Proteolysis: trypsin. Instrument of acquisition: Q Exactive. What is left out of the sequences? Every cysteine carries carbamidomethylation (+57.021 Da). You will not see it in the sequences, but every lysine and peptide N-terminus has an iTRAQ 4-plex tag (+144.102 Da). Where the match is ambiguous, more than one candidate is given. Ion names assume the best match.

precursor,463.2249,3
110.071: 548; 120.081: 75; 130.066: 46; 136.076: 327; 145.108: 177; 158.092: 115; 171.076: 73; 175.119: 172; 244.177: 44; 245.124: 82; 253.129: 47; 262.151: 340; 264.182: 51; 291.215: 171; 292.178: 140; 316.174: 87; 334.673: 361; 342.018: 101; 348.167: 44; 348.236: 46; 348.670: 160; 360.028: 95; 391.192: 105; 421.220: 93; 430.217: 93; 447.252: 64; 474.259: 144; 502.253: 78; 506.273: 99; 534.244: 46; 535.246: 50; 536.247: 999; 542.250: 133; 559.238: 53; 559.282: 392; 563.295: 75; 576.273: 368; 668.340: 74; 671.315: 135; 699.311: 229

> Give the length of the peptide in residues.
The peptide has 10 residues.

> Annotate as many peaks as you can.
{"175.119": "y(1)", "262.151": "y(2)", "391.192": "y(3)", "576.273": "y(5)", "292.178": "b(1)", "421.220": "b(2)", "536.247": "b(3)", "699.311": "b(4)", "158.092": "y(1)-NH3", "245.124": "y(2)-NH3", "264.182": "a(1)", "671.315": "a(4)", "120.081": "F immonium", "136.076": "Y immonium", "145.108": "whole tag"}

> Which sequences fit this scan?
FEDYLNAESR
Est. probability: 99%

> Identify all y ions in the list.
y1, y2, y3 and y5.